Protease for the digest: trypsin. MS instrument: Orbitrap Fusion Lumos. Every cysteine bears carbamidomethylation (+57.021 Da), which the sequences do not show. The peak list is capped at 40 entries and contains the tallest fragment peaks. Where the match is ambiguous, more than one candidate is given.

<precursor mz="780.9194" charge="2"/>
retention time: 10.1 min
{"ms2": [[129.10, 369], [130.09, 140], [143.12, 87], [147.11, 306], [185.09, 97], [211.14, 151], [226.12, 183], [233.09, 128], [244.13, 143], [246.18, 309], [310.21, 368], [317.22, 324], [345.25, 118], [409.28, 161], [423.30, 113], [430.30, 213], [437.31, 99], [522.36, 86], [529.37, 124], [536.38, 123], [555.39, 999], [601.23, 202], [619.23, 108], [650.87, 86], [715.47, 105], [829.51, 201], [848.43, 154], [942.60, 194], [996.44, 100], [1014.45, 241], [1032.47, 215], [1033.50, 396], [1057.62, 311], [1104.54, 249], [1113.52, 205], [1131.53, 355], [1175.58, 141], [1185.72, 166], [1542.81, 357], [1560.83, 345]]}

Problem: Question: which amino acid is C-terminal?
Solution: It is lysine (K).

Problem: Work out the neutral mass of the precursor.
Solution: First m/z − 1.00728, then × 2: 1559.824 Da.

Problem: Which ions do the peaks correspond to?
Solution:
147.11 → y1 +K
246.18 → y2 +V
317.22 → y3 +A
430.30 → y4 +I
529.37 → y5 +V
715.47 → y7 +SV
829.51 → y8 +N
942.60 → y9 +L
1057.62 → y10 +D
1185.72 → y11 +K
650.87 → y12++ +D
619.23 → b5
1032.47 → b9
1131.53 → b10 +V
129.10 → y1-H2O
130.09 → y1-NH3
601.23 → b5-H2O
1014.45 → b9-H2O
1113.52 → b10-H2O
233.09 → a2
1560.83 → precursor
244.13 → internal DK

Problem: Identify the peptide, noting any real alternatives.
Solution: EMDKDLNSVVIAVK
Confidence: firm, 99%
Other candidates: none

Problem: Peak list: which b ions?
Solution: b5, b9 and b10.

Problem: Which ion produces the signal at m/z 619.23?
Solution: Ion b5 is the peak at m/z 619.23: the first 5 residues (EMDKD), charge 1+.

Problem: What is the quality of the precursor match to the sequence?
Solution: Using the theoretical m/z of 780.9187, one obtains an error of +0.9 ppm.